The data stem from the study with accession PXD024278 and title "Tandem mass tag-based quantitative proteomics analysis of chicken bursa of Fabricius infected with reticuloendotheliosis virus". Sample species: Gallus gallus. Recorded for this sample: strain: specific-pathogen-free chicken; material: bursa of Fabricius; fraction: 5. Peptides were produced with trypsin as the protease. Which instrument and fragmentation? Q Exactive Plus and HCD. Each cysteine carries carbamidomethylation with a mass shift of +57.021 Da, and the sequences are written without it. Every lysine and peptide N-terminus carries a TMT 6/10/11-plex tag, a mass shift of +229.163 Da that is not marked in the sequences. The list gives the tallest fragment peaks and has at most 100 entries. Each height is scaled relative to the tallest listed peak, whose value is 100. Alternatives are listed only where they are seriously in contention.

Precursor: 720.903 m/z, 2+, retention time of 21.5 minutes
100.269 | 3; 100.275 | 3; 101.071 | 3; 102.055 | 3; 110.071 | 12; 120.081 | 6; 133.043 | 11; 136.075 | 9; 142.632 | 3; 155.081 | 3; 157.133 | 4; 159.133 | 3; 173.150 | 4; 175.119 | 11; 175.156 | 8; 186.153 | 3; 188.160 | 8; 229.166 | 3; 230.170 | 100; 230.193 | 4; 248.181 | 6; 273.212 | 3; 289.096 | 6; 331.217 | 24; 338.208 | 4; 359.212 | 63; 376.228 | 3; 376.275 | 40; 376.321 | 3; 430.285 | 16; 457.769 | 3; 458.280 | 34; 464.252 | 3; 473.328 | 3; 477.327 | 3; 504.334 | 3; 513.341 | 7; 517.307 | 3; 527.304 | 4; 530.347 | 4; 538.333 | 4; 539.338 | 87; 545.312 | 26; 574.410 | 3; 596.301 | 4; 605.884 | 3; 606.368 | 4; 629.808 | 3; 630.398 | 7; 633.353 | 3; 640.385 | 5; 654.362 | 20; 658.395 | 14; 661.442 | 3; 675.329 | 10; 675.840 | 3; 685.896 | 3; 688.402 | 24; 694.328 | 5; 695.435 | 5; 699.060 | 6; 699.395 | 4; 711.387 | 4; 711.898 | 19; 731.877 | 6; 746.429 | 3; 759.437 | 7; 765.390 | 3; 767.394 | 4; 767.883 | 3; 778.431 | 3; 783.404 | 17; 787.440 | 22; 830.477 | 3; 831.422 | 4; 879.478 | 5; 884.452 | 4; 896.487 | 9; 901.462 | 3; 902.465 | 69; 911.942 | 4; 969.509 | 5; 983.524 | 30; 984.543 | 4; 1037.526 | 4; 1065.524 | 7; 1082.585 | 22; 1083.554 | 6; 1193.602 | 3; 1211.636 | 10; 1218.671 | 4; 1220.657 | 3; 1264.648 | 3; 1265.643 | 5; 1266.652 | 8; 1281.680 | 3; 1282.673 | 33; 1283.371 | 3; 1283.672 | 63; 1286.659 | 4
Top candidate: EVSLEDYK
Posterior probability: 0.99
Modifications: only the fixed ones
Chemical formula: C59[13C]8H107N11[15N]2O21
Monoisotopic mass: 1439.7914 Da
Matched intensity: 61%
Bond coverage: 7 of 7
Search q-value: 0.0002
Observed mass: 1439.791 Da
Peak assignments:
* 230.170 = whole tag
* 539.338 = y2
* 902.465 = b6
* 359.212 = b1
* 376.275 = y1
* 458.280 = b2
* 983.524 = y6
* 545.312 = b3
* 331.217 = a1
* 787.440 = b5
* 1082.585 = y7
* 654.362 = y3
* 711.898 = precursor-18^2+
* 783.404 = y4
* 430.285 = a2
* 658.395 = b4
* 896.487 = y5
* 136.075 = immonium Y
* 1065.524 = b7
* 630.398 = a4
* 759.437 = a5
* 640.385 = b4-18
* 527.304 = b3-18
* 1037.526 = a7
* 884.452 = b6-18
* 102.055 = immonium E
* 765.390 = y4-18